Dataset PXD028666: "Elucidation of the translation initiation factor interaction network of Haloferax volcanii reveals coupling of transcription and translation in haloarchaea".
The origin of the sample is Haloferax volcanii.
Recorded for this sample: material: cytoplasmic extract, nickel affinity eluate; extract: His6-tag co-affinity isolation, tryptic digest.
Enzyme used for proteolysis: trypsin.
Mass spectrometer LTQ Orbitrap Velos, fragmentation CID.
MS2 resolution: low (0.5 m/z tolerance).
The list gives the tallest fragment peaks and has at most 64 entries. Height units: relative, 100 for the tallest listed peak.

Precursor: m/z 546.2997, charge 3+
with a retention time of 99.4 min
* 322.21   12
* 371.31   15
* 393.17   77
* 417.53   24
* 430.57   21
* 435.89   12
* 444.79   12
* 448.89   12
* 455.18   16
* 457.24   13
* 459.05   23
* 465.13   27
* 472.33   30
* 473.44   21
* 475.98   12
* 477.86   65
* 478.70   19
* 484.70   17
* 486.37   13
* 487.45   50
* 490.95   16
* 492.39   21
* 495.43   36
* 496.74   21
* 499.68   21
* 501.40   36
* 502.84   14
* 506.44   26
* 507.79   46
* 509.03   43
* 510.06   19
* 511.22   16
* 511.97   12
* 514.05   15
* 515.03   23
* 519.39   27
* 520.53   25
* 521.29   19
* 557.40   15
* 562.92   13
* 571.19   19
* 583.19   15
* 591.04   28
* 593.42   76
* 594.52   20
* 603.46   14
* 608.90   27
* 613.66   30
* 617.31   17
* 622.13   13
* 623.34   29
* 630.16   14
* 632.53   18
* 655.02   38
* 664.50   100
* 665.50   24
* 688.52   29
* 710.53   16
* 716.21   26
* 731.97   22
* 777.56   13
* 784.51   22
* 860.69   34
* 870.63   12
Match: SRIFINEIASLAM[Oxidation]R - very high
Molecular formula: C71H121N21O21S; Calculated monoisotopic mass: 1635.8767 Da; Mass error: +0.4 ppm; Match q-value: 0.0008; Protein match: DNA-directed RNA polymerase subunit Rpo1N (rpo1N, A0A558GC89); Position in protein: 679-692; Measured neutral mass: 1635.877 Da; Residues whose order the peaks leave open: S1-E7, M13-R14
Annotation:
* 322.21   12 = y2
* 371.31   15 = ?
* 393.17   77 = y3
* 417.53   24 = ?
* 430.57   21 = ?
* 435.89   12 = ?
* 444.79   12 = ?
* 448.89   12 = ?
* 455.18   16 = ?
* 457.24   13 = ?
* 459.05   23 = ?
* 465.13   27 = ?
* 472.33   30 = ?
* 473.44   21 = ?
* 475.98   12 = ?
* 477.86   65 = ?
* 478.70   19 = ?
* 484.70   17 = ?
* 486.37   13 = b4-H2O
* 487.45   50 = b8 2+
* 490.95   16 = ?
* 492.39   21 = ?
* 495.43   36 = ?
* 496.74   21 = ?
* 499.68   21 = ?
* 501.40   36 = ?
* 502.84   14 = ?
* 506.44   26 = y4
* 507.79   46 = ?
* 509.03   43 = ?
* 510.06   19 = ?
* 511.22   16 = ?
* 511.97   12 = ?
* 514.05   15 = ?
* 515.03   23 = ?
* 519.39   27 = ?
* 520.53   25 = ?
* 521.29   19 = ?
* 557.40   15 = ?
* 562.92   13 = ?
* 571.19   19 = ?
* 583.19   15 = ?
* 591.04   28 = ?
* 593.42   76 = y5
* 594.52   20 = y5 13C
* 603.46   14 = ?
* 608.90   27 = ?
* 613.66   30 = ?
* 617.31   17 = ?
* 622.13   13 = ?
* 623.34   29 = ?
* 630.16   14 = ?
* 632.53   18 = ?
* 655.02   38 = ?
* 664.50   100 = y6
* 665.50   24 = y6 13C
* 688.52   29 = ?
* 710.53   16 = ?
* 716.21   26 = ?
* 731.97   22 = ?
* 777.56   13 = y7
* 784.51   22 = ?
* 860.69   34 = b7
* 870.63   12 = ?